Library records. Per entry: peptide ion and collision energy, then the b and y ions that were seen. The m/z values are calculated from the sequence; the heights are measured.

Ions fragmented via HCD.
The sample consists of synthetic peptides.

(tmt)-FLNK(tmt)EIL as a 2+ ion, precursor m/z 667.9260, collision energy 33
377.24 <250> b1;
481.32 <160> b4 2+;
490.32 <130> b2;
545.84 <979> b5 2+;
602.38 <999> b6 2+;
604.37 <70> b3;
731.49 <50> y4;
845.53 <90> y5;
958.61 <130> y6

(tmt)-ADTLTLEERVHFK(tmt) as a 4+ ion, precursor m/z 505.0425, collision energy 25
376.28 <133> y1;
416.23 <67> b2;
429.59 <200> y8 3+;
463.27 <400> y9 3+;
498.94 <133> b11 3+;
517.28 <599> b3;
522.81 <266> y6 2+;
523.34 <200> y2;
587.33 <866> y7 2+;
630.37 <533> b4;
643.87 <866> y8 2+;
679.38 <133> b10 2+;
694.40 <999> y9 2+;
731.41 <266> b5;
747.91 <67> b11 2+

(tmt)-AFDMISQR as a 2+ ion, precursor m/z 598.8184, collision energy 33
175.12 <480> y1;
301.21 <250> b1;
303.18 <50> y2;
390.21 <60> y3;
448.28 <90> b2;
503.29 <50> y4;
563.30 <999> b3;
634.33 <869> y5;
694.34 <470> b4;
749.36 <80> y6;
807.43 <320> b5;
894.46 <160> b6;
896.43 <170> y7;
1022.52 <100> b7

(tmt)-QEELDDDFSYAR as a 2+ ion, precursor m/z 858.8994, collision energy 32
175.12 <350> y1;
246.16 <50> y2;
358.23 <300> b1;
487.27 <250> b2;
496.25 <50> y4;
616.31 <300> b3;
643.32 <999> y5;
729.40 <150> b4;
758.35 <500> y6;
844.42 <400> b5;
873.37 <400> y7;
959.45 <350> b6;
988.40 <100> y8;
1074.48 <749> b7;
1101.48 <150> y9;
1221.55 <100> b8;
1230.53 <150> y10;
1308.58 <150> b9;
1359.57 <200> y11;
1471.64 <50> b10;
1542.68 <100> b11

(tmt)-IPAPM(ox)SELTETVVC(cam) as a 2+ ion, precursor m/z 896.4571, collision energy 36
179.05 <849> y1;
278.12 <659> y2;
343.25 <629> b1;
377.19 <20> y3;
440.31 <30> b2;
511.34 <999> b3;
608.40 <20> b4;
755.43 <350> b5;
842.46 <110> b6;
971.51 <460> b7;
1084.59 <310> b8;
1185.64 <50> b9;
1314.68 <40> b10;
1415.73 <30> b11

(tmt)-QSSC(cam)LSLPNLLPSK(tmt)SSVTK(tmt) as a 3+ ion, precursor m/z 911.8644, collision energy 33
358.23 <160> b1;
376.28 <90> y1;
445.26 <50> b2;
477.32 <100> y2;
532.29 <50> b3;
554.36 <40> y6 2+;
576.39 <30> y3;
597.88 <10> y7 2+;
646.40 <999> y8 2+;
663.42 <60> y4;
692.32 <90> b4;
702.94 <200> y9 2+;
750.46 <120> y5;
759.49 <60> y10 2+;
805.41 <150> b5;
816.51 <10> y11 2+;
865.03 <569> y12 2+;
892.44 <270> b6;
921.58 <80> y13 2+;
965.09 <70> y14 2+;
992.57 <40> b14 2+;
1005.52 <519> b7;
1021.63 <40> y15 2+;
1036.08 <30> b15 2+;
1079.60 <20> b16 2+;
1101.65 <20> y16 2+;
1107.71 <20> y6;
1129.14 <20> b17 2+;
1145.17 <30> y17 2+;
1179.66 <20> b18 2+;
1188.68 <60> y18 2+;
1194.75 <20> y7;
1216.62 <60> b9;
1291.80 <420> y8;
1329.70 <50> b10;
1404.88 <40> y9;
1442.79 <70> b11;
1729.06 <20> y12

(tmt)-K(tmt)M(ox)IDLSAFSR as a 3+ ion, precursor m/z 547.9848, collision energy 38
175.12 <694> y1;
262.15 <83> y2;
294.22 <278> b1 2+;
367.74 <83> b2 2+;
409.22 <69> y3;
480.26 <125> y4;
481.79 <250> b4 2+;
538.33 <97> b5 2+;
567.29 <208> y5;
581.85 <222> b6 2+;
587.43 <55> b1;
617.37 <208> b7 2+;
680.37 <999> y6;
690.90 <42> b8 2+;
734.42 <83> b9 2+;
795.40 <291> y7;
908.48 <125> y8

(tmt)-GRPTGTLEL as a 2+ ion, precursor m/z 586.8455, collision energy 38
132.10 <150> y1;
261.14 <70> y2;
287.19 <20> b1;
321.20 <40> b4 2+;
349.71 <50> b5 2+;
374.23 <20> y3;
400.23 <270> b6 2+;
443.29 <310> b2;
456.78 <300> b7 2+;
521.30 <999> b8 2+;
641.39 <10> b4;
698.41 <20> b5;
730.40 <40> y7;
799.46 <90> b6;
912.55 <70> b7;
1041.59 <50> b8

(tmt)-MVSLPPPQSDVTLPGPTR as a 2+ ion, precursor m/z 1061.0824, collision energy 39
175.12 <50> y1;
361.21 <390> b1;
460.28 <360> b2;
527.29 <210> y5;
547.31 <999> b3;
640.38 <60> y6;
660.40 <480> b4;
682.86 <250> y13 2+;
731.39 <70> y14 2+;
741.43 <60> y7;
757.45 <70> b5;
840.49 <340> y8;
955.52 <60> y9;
1042.55 <60> y10;
1267.66 <170> y12;
1364.72 <230> y13;
1461.77 <709> y14;
1661.89 <50> y16

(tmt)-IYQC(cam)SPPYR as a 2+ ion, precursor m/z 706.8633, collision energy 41
175.12 <969> y1;
338.18 <60> y2;
343.25 <999> b1;
435.24 <164> y3;
506.32 <850> b2;
532.29 <954> y4;
619.32 <239> y5;
634.38 <731> b3;
779.35 <239> y6;
794.41 <477> b4;
881.44 <418> b5;
907.41 <179> y7;
1070.47 <537> y8

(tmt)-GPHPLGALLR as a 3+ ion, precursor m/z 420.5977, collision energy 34
175.12 <160> y1;
261.16 <250> b3 2+;
287.19 <300> b1;
288.20 <40> y2;
309.68 <40> b4 2+;
366.22 <20> b5 2+;
370.24 <230> y7 2+;
384.24 <250> b2;
394.73 <60> b6 2+;
401.29 <40> y3;
430.25 <70> b7 2+;
472.32 <60> y4;
486.80 <10> b8 2+;
521.30 <909> b3;
529.35 <999> y5;
642.43 <509> y6;
739.48 <280> y7

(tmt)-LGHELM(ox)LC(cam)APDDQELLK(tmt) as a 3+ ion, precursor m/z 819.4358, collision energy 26
269.17 <20> b3 2+;
333.69 <110> b4 2+;
343.25 <20> b1;
376.28 <579> y1;
390.23 <230> b5 2+;
400.28 <20> b2;
430.28 <10> y5 2+;
463.75 <999> b6 2+;
489.36 <569> y2;
520.29 <529> b7 2+;
537.33 <80> b3;
593.83 <719> y8 2+;
600.31 <619> b8 2+;
602.44 <440> y3;
629.35 <200> y9 2+;
635.83 <539> b9 2+;
666.38 <120> b4;
684.35 <10> b10 2+;
709.36 <30> y10 2+;
731.49 <260> y4;
741.87 <70> b11 2+;
765.91 <10> y11 2+;
779.46 <130> b5;
799.38 <140> b12 2+;
839.42 <10> y12 2+;
859.55 <120> y5;
863.41 <80> b13 2+;
926.50 <90> b6;
927.93 <190> b14 2+;
974.57 <100> y6;
984.47 <80> b15 2+;
1039.58 <70> b7;
1041.02 <30> b16 2+;
1089.60 <70> y7;
1186.65 <619> y8;
1199.61 <90> b8;
1257.69 <130> y9;
1270.65 <220> b9;
1417.72 <60> y10;
1530.80 <20> y11